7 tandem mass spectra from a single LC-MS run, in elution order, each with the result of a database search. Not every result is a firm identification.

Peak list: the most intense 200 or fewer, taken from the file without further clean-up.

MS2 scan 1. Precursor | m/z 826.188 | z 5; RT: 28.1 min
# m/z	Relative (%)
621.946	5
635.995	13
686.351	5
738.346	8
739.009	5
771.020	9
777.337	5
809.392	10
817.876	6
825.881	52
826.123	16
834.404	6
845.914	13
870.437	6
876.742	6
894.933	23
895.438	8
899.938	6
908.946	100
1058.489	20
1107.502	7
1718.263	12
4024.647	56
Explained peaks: 686.351 y6+, 738.346 y13++, 809.392 b7+, 845.914 y16-H3PO4++, 870.437 y8+, 899.938 b16-H2O++, 908.946 b16++, 1058.489 y19++
Peptide call: SPRPQQDPARPQEPTMPPPETPSEGRQPS(ph)PSPSPTER selected as M+1 (low)

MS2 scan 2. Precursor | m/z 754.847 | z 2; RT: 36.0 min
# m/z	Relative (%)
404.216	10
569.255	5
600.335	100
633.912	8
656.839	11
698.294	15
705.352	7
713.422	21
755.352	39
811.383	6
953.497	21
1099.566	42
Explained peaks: 404.216 y3+, 569.255 b5-H3PO4+, 600.335 y5+, 698.294 b6-H3PO4+, 713.422 y6+, 811.383 b7-H3PO4+, 953.497 y8-NH3+, 1099.566 y9+
Peptide call: S(ph)EIEQEIPVEQK (fairly high)
Bond coverage: 4 of 11 | Peptide ends: one end was not made by the enzyme

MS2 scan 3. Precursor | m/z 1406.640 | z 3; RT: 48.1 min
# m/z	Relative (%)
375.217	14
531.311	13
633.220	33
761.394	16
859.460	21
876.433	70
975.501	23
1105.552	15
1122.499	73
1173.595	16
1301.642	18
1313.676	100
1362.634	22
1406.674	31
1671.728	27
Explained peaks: 375.217 y3+, 531.311 y5+, 761.394 y7+, 859.460 b8+, 876.433 y8+, 975.501 y9+, 1122.499 y20-H3PO4++, 1362.634 y12+
Peptide call: FKVQGEAVSNIQENTQTPTVQEES(ph)EEEEVDETGVEVK selected as M+2 (very low); or FKVQGEAVSNIQENTQTPT(ph)VQEESEEEEVDETGVEVK selected as M+2 (very low); or FKVQGEAVSNIQENTQT(ph)PTVQEESEEEEVDETGVEVK selected as M+2 (very low)
Same sequence; the site is what is uncertain.

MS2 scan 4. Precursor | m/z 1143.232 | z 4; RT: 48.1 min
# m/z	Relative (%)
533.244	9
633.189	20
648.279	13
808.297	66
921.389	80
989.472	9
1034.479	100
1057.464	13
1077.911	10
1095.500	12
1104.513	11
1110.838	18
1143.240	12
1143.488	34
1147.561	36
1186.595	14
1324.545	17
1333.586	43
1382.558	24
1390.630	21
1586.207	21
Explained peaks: 533.244 y4+, 648.279 y5+, 808.297 y6+, 921.389 y7+, 1034.479 y8+, 1057.464 b19-H3PO4++, 1147.561 y9+, 1186.595 b11+, 1390.630 y12+
Peptide call: KKGEEEVTAVDGYET(ph)DHQDYC(cam)EVC(cam)QQGGEIILC(cam)DTC(cam)PR selected as M+1 (low)

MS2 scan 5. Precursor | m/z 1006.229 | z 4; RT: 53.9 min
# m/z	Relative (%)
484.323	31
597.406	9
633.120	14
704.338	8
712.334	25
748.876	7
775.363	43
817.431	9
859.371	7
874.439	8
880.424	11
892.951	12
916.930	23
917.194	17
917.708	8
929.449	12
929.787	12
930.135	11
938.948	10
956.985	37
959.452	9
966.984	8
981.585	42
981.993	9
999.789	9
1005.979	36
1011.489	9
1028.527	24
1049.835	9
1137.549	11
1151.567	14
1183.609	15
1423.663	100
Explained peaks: 704.338 y8+, 712.334 y15++, 775.363 y9+, 817.431 b8+, 874.439 b9+, 1011.489 y11+, 1137.549 b12-H3PO4+, 1423.663 y15+
Peptide call: AVSPPHLDGPPS(ph)PRS(ph)PVIGSEVFLPNSNHVASGAGEAGR selected as M+2 (very low); or AVS(ph)PPHLDGPPSPRS(ph)PVIGSEVFLPNSNHVASGAGEAGR selected as M+2 (very low); or AVS(ph)PPHLDGPPS(ph)PRSPVIGSEVFLPNSNHVASGAGEAGR selected as M+2 (very low); or AVSPPHLDGPPS(ph)PRSPVIGS(ph)EVFLPNSNHVASGAGEAGR selected as M+2 (very low)
Same sequence; the site is what is uncertain.

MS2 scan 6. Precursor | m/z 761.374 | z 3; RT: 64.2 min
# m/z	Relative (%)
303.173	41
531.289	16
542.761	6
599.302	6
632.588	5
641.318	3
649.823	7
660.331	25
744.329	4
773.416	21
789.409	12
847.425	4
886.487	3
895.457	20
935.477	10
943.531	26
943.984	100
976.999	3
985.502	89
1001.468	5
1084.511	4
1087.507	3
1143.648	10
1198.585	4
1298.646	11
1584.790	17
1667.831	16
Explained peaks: 303.173 y2+, 531.289 y4+, 649.823 b12-H3PO4++, 660.331 y5+, 744.329 internal PPDRYD, 773.416 y6+, 789.409 y13++, 886.487 y7+, 895.457 y15++, 935.477 y16-NH3++, 943.531 y8+, 943.984 y16++, 985.502 y17-H3PO4++, 1143.648 y10+, 1298.646 b12-H3PO4+
Peptide call: TIT(ph)PPDRYDSLGLLELDQR (high)
Bond coverage: 10 of 18 | Peptide ends: one end was not made by the enzyme

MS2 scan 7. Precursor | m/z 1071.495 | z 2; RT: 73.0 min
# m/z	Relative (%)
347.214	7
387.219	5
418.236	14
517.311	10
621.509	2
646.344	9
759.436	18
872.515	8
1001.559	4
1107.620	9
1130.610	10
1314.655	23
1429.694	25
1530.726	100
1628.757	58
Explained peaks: 418.236 y4+, 517.311 y5+, 646.344 y6+, 759.436 y7+, 872.515 y8+, 1001.559 y9+, 1130.610 y10+, 1314.655 y12-H3PO4+, 1429.694 y13-H3PO4+, 1530.726 y14-H3PO4+
Peptide call: SVDLVTDS(ph)DEEILEVATAR (high)
Bond coverage: 7 of 18 | Peptide ends: one end was not made by the enzyme

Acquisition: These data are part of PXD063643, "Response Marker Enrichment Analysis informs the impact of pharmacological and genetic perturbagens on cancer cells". Sample from Homo sapiens. This study builds and validates an enrichment method, Response Marker Enrichment Analysis, for inferring the effects of drugs on cancer cells from proteomics data. In this phosphoproteomics set, three acute myeloid leukaemia cell lines (P31/FUJ, MV4-11, HL-60) were treated with cytarabine for 2, 6 or 24 hours or left as controls, in triplicate, to build compound activity marker signatures. Protease for the digest: trypsin. The experiment used Q Exactive as its mass spectrometer.